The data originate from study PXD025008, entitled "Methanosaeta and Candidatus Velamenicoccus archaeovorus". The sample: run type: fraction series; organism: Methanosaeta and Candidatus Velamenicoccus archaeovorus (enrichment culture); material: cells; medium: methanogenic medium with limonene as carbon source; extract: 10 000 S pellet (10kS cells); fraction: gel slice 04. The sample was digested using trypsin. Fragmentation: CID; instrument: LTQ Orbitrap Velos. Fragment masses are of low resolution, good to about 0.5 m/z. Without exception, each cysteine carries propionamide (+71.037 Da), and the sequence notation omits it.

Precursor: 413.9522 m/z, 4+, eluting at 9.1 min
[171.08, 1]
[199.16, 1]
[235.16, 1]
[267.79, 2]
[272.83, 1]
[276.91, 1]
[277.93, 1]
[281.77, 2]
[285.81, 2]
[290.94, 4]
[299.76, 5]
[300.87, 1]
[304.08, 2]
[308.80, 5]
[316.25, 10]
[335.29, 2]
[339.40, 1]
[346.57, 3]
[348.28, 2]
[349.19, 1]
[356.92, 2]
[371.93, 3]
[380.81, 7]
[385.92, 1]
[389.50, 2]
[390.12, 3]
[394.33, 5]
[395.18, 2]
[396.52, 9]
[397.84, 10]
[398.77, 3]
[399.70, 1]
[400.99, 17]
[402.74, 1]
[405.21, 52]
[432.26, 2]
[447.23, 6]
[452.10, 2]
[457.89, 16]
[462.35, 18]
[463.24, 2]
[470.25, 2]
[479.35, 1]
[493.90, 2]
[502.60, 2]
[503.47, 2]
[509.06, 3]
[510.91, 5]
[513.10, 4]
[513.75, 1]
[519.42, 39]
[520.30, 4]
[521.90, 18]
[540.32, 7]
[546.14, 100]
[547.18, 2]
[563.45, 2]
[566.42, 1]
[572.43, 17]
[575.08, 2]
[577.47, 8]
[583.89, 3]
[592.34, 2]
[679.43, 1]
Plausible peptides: {"QKETENYEAQKER": "almost certain"}
Formula: C68H109N21O27
Calculated monoisotopic mass: 1651.7802 Da
Precursor error: -0.3 ppm
Cleavages seen: 6 of 12
Neutral mass: 1651.780 Da
Order not fixed by the main ion series: Q1-T4, A9-Q10, K11-R13
Fragment matches: 316.25 (y5²⁺) | 380.81 (y6²⁺) | 432.26 (y3) | 447.23 (b7²⁺) | 462.35 (y7²⁺) | 519.42 (y8²⁺) | 583.89 (y9²⁺)